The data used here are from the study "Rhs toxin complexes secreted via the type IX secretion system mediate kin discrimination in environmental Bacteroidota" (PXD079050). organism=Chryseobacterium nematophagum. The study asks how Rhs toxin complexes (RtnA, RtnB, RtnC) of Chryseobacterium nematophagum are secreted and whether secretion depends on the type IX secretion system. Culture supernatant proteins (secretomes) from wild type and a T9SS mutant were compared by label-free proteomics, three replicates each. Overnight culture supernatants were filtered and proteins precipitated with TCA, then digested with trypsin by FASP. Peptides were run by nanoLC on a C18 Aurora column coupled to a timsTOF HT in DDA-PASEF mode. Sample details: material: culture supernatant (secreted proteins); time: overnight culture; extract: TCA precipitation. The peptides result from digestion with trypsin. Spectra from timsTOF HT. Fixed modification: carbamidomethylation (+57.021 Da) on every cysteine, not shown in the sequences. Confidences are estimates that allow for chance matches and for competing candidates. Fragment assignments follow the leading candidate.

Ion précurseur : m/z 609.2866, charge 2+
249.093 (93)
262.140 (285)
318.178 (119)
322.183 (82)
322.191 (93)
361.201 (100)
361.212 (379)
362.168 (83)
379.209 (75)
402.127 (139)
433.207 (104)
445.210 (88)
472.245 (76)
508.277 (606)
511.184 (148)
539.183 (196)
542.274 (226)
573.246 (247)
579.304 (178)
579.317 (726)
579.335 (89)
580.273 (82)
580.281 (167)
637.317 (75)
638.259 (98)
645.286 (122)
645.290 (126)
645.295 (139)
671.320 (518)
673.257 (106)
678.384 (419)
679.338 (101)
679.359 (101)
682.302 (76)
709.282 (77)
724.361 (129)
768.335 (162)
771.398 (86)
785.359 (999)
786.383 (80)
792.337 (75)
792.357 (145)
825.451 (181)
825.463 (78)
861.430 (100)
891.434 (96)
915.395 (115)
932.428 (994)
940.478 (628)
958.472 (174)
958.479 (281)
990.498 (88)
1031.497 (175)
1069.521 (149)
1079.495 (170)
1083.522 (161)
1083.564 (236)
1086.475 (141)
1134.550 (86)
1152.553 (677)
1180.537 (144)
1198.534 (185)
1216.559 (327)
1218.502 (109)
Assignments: 379.209 y3 +FGR | 542.274 y4 +Y | 671.320 y5 +E | 785.359 y6 +N | 932.428 y7 +F | 1031.497 y8 +V | 433.207 b4 | 361.201 y3-18 | 768.335 y6-17 | 915.395 y7-17
What it could be:
1. ADVFNEYFGR | 99%
Molecular formula: C56H76N14O17
Monoisotopic mass: 1216.5513 Da
Matched intensity: 26%
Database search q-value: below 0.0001
Protein: Insulinase family protein (D1632_00705, A0A3M7LG34)
Position in protein: 794-803
Protein's organism: Chryseobacterium nematophagum